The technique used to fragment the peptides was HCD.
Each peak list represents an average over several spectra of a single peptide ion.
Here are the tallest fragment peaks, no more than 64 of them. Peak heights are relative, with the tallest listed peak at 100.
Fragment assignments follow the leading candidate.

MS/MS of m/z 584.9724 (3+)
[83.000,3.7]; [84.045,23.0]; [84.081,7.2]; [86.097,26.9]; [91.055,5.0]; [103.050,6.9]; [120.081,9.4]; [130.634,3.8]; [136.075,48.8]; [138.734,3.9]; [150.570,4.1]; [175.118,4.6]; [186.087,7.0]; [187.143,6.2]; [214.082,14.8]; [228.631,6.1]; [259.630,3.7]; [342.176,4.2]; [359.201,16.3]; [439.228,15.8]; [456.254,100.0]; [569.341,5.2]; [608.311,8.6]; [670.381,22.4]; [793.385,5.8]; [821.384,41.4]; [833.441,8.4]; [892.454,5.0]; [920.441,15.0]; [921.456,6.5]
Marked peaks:
- 84.05: immonium E-H2O
- 86.10: immonium L/I
- 136.08: immonium Y
- 175.12: y1+
- 186.09: a2+
- 214.08: b2+
- 228.63: y4++
- 342.18: y3-NH3+
- 359.20: y3+
- 439.23: y4-NH3+
- 456.25: y4+
- 569.34: y5+
- 608.31: internal-PREPQ
- 670.38: y6+
- 793.39: a7+
- 821.38: b7+
- 833.44: y7+
- 892.45: a8+
- 920.44: b8+
- 921.46: b8+ isotope
Candidates, best first:
1. G[+27.9949]QPREPQVYTLPPSR (0.99)
Mods: formylation on G1
Explained intensity: 88%
Bond coverage: 8 of 14
Order not fixed by the main ion series: G1-Q2, P3-Q7, P13-S14